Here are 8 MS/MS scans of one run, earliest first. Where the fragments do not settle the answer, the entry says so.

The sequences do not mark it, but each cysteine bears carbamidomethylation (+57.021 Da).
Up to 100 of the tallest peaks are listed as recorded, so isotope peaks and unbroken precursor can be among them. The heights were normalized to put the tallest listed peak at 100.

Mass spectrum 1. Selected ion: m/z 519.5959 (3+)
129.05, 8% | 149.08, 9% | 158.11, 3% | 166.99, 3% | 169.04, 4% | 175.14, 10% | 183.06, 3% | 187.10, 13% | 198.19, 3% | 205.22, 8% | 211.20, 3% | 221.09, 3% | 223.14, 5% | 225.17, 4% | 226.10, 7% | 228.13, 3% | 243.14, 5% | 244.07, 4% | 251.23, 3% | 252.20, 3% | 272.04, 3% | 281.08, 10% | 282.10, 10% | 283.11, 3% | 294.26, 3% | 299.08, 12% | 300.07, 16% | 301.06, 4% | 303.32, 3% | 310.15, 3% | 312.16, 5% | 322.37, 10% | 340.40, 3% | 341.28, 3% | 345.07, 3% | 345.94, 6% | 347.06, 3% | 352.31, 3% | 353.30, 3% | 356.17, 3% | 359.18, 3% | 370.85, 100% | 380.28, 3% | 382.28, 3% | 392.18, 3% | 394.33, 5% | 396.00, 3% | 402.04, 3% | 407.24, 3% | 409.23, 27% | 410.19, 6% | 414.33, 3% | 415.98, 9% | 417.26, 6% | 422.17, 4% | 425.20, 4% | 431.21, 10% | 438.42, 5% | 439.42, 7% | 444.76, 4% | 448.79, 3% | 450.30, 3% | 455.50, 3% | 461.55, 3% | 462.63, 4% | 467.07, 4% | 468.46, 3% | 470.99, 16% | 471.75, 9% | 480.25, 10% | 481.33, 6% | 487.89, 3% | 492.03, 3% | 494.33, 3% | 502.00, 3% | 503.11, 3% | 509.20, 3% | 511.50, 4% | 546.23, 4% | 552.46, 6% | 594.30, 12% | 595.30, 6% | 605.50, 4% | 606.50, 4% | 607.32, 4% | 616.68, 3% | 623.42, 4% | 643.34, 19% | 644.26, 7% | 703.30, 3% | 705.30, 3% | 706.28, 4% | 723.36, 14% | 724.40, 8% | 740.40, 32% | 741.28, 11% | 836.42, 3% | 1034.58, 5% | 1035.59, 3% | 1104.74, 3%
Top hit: INKS[Phospho]PTIENAPHR
Probability correct: 0.98
Fragment assignments: {"175.14": "y_1", "409.23": "y_3", "480.25": "y_4", "594.30": "y_5", "723.36": "y_6", "836.42": "y_7", "1034.58": "y_9", "228.13": "b_2", "356.17": "b_3", "158.11": "y_1-NH3", "425.20": "b_4-H3PO4", "410.19": "y_3 M+1", "595.30": "y_5 M+1", "724.40": "y_6 M+1", "1035.59": "y_9 M+1"}

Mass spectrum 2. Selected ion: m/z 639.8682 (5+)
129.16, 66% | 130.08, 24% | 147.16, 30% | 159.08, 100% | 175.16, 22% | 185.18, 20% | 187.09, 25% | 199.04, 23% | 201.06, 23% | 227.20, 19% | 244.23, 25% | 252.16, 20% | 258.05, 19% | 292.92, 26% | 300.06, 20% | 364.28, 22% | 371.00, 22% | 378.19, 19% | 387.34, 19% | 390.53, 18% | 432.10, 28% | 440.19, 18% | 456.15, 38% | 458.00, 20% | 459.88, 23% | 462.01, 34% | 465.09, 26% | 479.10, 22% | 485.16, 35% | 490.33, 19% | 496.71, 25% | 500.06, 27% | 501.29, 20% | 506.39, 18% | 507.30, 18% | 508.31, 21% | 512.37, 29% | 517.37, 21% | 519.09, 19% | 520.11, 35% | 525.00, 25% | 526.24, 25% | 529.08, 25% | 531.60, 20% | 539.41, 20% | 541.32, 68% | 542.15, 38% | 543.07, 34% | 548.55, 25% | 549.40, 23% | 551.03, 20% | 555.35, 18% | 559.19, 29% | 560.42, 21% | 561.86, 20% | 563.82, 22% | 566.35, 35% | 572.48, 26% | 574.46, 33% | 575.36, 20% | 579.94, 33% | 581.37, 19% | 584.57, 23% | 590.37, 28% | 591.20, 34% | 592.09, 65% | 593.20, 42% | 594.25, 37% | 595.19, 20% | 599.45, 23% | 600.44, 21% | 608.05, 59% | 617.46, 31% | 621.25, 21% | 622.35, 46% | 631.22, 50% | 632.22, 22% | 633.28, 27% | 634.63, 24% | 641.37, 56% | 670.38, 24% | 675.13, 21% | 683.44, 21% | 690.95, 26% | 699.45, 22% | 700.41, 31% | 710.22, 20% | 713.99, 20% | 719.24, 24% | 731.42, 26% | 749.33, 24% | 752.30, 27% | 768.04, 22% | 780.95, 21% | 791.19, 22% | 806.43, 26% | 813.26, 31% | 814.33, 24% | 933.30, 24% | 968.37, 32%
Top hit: KSESCTAADERSYSEETS[Phospho]EDIFHGHDK
Probability correct: 0.40
Alternatives: KSESCTAADERSYSEET[Phospho]SEDIFHGHDK - 0.30; KSESCTAADERSYS[Phospho]EETSEDIFHGHDK - 0.10; KSESCT[Phospho]AADERSYSEETSEDIFHGHDK - 0.05
Fragment assignments (top candidate): {"147.16": "y_1", "456.15": "y_4", "593.20": "y_5", "968.37": "y_8", "432.10": "b_4", "592.09": "b_5", "199.04": "b_2-NH3", "933.30": "b_9-NH3 or b_24^3+"}

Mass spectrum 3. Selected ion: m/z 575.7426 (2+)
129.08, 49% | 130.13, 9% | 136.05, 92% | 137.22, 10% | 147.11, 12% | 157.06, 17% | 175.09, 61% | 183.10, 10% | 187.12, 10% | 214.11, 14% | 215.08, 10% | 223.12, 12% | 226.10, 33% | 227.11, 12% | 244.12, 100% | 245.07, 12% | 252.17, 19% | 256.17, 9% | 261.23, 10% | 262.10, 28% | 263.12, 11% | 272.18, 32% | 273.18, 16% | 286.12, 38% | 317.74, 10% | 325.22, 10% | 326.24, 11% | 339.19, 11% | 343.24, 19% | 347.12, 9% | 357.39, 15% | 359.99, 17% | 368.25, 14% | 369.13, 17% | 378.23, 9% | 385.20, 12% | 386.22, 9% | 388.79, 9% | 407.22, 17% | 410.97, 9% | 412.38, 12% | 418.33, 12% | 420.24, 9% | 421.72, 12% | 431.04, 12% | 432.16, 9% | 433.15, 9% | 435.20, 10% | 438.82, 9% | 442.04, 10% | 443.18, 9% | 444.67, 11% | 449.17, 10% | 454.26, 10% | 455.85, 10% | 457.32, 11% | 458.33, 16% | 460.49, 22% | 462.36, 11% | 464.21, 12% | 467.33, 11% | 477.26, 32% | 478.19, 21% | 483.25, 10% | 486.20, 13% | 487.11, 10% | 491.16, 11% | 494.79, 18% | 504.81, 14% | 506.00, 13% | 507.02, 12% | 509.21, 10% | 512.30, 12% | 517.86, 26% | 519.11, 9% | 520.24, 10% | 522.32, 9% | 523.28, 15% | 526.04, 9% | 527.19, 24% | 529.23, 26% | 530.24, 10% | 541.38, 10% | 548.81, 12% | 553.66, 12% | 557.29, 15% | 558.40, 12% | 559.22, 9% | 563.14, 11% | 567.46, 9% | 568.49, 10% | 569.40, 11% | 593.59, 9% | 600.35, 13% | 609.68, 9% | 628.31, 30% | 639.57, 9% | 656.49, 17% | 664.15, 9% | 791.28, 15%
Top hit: DKVDAVYSS[Phospho]S
Probability correct: 0.45
Alternatives: DKVDAVYSSS[Phospho] - 0.30; DKVDAVYS[Phospho]SS - 0.20
Fragment assignments (top candidate): {"359.99": "y_3", "244.12": "b_2", "343.24": "b_3", "529.23": "b_5", "628.31": "b_6", "175.09": "y_2-H3PO4", "262.10": "y_3-H3PO4", "226.10": "b_2-H2O", "325.22": "b_3-H2O", "326.24": "b_3-NH3", "136.05": "Imm-Y", "530.24": "b_5 M+1"}

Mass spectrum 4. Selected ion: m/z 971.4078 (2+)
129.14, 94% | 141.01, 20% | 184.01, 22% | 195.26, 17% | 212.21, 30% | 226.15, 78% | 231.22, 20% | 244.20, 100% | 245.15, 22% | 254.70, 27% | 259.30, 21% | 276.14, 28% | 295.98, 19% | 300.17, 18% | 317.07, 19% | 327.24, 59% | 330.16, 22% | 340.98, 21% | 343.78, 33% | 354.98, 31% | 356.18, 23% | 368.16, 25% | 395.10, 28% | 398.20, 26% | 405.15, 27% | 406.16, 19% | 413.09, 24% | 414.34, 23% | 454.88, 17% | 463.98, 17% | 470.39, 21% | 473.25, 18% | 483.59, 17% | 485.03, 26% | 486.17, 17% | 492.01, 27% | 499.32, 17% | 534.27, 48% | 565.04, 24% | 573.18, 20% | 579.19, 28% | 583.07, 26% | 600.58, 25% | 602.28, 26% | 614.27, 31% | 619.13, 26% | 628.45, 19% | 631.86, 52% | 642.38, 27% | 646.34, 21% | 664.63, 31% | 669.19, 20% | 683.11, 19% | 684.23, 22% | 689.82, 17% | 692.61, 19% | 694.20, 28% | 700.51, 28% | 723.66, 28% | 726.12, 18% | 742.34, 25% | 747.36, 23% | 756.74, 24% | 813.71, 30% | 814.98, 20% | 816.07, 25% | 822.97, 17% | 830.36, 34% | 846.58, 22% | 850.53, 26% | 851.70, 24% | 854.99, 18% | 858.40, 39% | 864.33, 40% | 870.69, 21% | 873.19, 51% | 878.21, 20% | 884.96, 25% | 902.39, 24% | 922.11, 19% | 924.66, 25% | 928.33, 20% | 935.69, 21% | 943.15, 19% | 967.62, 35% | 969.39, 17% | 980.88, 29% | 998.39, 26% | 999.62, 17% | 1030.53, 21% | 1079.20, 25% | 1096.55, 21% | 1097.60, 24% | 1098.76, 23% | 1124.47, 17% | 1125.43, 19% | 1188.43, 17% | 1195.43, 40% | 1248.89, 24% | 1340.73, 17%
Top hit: AGTY[Phospho]CNVSSTSKQSDEK
Probability correct: 0.55
Alternatives: AGT[Phospho]YCNVSSTSKQSDEK - 0.05
Fragment assignments (top candidate): {"276.14": "y_2", "1096.55": "y_10", "1195.43": "y_11", "129.14": "b_2", "473.25": "b_4", "747.36": "b_6", "212.21": "b_3-H2O"}

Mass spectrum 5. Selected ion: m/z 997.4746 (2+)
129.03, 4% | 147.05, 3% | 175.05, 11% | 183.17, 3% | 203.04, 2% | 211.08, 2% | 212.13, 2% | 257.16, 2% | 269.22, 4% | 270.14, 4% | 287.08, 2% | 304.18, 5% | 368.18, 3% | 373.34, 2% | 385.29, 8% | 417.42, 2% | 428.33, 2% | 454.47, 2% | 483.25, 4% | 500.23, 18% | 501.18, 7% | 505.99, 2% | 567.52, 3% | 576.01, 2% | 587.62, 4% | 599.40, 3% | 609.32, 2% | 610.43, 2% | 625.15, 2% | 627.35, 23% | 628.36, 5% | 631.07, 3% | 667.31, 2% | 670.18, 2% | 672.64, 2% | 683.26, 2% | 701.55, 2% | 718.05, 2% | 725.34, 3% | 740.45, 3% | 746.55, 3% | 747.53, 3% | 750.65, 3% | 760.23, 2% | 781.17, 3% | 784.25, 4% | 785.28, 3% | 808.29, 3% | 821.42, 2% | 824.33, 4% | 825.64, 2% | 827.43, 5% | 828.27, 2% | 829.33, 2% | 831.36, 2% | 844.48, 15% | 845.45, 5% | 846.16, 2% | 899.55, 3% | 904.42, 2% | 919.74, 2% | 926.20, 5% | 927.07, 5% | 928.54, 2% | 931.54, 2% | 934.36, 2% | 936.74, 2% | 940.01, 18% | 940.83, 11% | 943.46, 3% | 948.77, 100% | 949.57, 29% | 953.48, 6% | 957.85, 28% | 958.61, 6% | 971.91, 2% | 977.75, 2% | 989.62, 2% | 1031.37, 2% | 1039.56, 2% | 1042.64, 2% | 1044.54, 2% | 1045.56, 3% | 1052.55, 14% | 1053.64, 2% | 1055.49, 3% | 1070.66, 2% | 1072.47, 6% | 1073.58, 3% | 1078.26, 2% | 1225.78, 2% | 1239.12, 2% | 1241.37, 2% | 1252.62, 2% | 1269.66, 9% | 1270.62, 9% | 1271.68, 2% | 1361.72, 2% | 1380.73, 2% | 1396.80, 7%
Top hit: RLDDQTDVEQS[Phospho]PLLER
Probability correct: 0.99
Fragment assignments: {"175.05": "y_1", "304.18": "y_2", "627.35": "y_5", "270.14": "b_2", "385.29": "b_3", "500.23": "b_4", "844.48": "b_7", "943.46": "b_8", "1072.47": "b_9", "609.32": "y_5-H2O", "824.33": "y_7-H3PO4", "904.42": "y_7-H2O", "953.48": "y_8-H3PO4", "1052.55": "y_9-H3PO4", "1396.80": "y_12-H3PO4", "368.18": "b_3-NH3", "483.25": "b_4-NH3", "827.43": "b_7-NH3", "1055.49": "b_9-NH3", "1269.66": "b_11-H3PO4", "129.03": "a_1", "1044.54": "a_9", "948.77": "precursor-H3PO4^2+", "501.18": "b_4 M+1", "828.27": "b_7-NH3 M+1", "845.45": "b_7 M+1", "1053.64": "y_9-H3PO4 M+1", "1073.58": "b_9 M+1", "1270.62": "b_11-H3PO4 M+1"}

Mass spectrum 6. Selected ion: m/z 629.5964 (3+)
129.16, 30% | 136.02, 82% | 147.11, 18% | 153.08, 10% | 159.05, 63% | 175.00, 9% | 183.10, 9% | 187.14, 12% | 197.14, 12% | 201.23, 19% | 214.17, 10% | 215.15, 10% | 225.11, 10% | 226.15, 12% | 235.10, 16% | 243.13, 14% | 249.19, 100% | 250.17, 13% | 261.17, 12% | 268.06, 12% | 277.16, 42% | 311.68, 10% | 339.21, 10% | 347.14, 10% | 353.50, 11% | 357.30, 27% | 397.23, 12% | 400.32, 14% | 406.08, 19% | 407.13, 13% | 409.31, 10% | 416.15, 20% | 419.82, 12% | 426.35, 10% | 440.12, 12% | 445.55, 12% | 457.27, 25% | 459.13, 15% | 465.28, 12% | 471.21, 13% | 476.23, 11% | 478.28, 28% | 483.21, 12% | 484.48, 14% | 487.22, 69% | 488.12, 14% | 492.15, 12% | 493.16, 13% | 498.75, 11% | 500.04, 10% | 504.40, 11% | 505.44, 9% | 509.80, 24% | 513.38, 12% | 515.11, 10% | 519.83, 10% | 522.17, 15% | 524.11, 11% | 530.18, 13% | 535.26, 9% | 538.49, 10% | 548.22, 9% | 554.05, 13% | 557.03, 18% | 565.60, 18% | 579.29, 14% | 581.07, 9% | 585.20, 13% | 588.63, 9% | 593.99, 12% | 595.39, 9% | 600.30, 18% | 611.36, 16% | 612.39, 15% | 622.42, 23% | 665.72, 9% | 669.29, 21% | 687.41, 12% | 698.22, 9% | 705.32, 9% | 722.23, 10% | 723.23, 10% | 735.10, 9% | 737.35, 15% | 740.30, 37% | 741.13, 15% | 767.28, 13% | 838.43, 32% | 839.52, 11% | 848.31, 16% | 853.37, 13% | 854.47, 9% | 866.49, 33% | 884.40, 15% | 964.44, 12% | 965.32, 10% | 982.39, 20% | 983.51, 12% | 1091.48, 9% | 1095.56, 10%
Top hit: KNDTYTDLAS[Phospho]IAS[Phospho]GRD
Probability correct: 0.99
Fragment assignments: {"347.14": "y_3", "585.20": "y_5", "698.22": "y_6", "243.13": "b_2", "459.13": "b_4", "622.42": "b_5", "838.43": "b_7", "595.39": "b_10^2+", "687.41": "b_12^2+", "416.15": "y_4-H3PO4", "487.22": "y_5-H3PO4", "600.30": "y_6-H3PO4", "767.28": "y_7-H3PO4", "225.11": "b_2-H2O", "705.32": "b_6-H2O", "215.15": "a_2", "419.82": "b_7^2+ or y_8-H3PO4^2+", "476.23": "b_8^2+ or y_9-H3PO4^2+", "136.02": "Imm-Y", "488.12": "y_5-H3PO4 M+1", "839.52": "b_7 M+1"}

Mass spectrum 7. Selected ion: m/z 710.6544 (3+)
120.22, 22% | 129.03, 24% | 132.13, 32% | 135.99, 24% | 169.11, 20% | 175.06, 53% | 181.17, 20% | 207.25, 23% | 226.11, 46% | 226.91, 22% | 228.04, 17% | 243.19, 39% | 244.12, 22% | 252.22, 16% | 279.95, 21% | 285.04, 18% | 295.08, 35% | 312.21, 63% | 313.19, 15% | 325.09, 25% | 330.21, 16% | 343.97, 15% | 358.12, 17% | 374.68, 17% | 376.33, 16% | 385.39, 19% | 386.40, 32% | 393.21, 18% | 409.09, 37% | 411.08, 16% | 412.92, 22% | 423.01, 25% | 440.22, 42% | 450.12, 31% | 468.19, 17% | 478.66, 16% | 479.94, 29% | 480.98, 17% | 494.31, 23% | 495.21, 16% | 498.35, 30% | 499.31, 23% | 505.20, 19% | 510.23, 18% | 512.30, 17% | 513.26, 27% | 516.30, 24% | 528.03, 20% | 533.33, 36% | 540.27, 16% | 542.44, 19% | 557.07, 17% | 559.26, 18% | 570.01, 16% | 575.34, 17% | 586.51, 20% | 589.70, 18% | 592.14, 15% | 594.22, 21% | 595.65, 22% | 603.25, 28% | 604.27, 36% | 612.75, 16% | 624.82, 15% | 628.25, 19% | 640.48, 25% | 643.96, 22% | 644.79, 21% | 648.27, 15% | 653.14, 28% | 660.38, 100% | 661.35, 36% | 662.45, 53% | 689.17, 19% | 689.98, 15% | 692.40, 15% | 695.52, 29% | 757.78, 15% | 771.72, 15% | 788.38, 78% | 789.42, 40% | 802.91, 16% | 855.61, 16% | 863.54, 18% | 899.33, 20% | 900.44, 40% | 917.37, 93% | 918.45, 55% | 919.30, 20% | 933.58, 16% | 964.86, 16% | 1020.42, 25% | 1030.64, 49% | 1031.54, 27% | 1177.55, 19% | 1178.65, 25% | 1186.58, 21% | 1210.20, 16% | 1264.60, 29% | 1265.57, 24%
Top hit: NQS[Phospho]VEDLSFLEQGYQHR
Probability correct: 0.90
Alternatives: NQSVEDLS[Phospho]FLEQGYQHR - 0.05
Fragment assignments (top candidate): {"175.06": "y_1", "312.21": "y_2", "440.22": "y_3", "603.25": "y_4", "660.38": "y_5", "788.38": "y_6", "917.37": "y_7", "1030.64": "y_8", "1177.55": "y_9", "1264.60": "y_10", "243.19": "b_2", "226.11": "b_2-NH3", "540.27": "b_5-H3PO4", "120.22": "Imm-F", "135.99": "Imm-Y", "661.35": "y_5 M+1", "789.42": "y_6 M+1", "918.45": "y_7 M+1", "1031.54": "y_8 M+1", "1265.57": "y_10 M+1"}

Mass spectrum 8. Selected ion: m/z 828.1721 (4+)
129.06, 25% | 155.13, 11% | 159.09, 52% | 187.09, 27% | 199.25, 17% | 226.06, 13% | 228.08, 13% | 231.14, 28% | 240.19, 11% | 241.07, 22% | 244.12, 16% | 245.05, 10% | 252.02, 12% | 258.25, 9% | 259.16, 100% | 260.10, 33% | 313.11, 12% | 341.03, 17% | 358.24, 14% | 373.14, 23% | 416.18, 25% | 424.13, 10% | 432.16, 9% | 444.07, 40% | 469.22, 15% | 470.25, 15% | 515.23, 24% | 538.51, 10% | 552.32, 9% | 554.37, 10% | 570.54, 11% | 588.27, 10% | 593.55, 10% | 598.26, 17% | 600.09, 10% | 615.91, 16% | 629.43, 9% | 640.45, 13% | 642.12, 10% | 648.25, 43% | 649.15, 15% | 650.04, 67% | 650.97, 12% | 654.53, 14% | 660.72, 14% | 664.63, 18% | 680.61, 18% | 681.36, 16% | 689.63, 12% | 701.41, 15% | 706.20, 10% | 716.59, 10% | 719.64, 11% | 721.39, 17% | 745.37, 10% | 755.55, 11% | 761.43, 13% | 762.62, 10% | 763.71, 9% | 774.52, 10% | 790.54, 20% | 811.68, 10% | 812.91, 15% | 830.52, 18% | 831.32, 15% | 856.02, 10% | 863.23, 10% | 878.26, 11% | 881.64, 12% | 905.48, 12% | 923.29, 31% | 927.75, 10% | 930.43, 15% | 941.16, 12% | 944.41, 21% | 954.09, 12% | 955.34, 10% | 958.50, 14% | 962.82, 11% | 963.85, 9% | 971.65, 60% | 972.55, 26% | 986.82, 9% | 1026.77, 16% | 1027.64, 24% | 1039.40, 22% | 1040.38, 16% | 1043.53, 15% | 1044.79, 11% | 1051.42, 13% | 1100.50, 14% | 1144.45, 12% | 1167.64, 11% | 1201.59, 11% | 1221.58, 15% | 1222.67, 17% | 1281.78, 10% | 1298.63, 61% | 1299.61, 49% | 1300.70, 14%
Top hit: VSGILEETDVVQPPSVGGILPHSGS[Phospho]QDDLRK
Probability correct: 0.50
Alternatives: VSGILEETDVVQPPSVGGILPHS[Phospho]GSQDDLRK - 0.40; VSGILEETDVVQPPS[Phospho]VGGILPHSGSQDDLRK - 0.05
Fragment assignments (top candidate): {"416.18": "y_3", "774.52": "y_6", "1222.67": "y_10", "830.52": "y_15^2+", "187.09": "b_2", "244.12": "b_3", "470.25": "b_5", "944.41": "b_9", "1043.53": "b_10", "1044.79": "b_21^2+", "129.06": "y_1-H2O", "1221.58": "y_11-H3PO4", "226.06": "b_3-H2O", "159.09": "a_2", "648.25": "y_18^3+ or y_19-H3PO4^3+", "923.29": "y_17^2+ or y_18-H3PO4^2+", "971.65": "y_19-H3PO4^2+ or y_18^2+"}

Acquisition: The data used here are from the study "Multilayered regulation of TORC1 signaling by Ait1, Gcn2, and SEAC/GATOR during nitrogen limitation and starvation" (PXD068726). Sample species: Saccharomyces cerevisiae. Proteins reduced/alkylated (TCEP, iodoacetamide), digested with LysC then trypsin, C18 desalted, phosphopeptides enriched with Ti(IV)-IMAC (flow-through kept for total protein); label-free LC-MS/MS on Orbitrap Fusion Lumos. Proteolysis was carried out with trypsin. Spectra were acquired on Orbitrap Fusion Lumos. Low-resolution MS/MS; allow 0.5 m/z on fragment masses.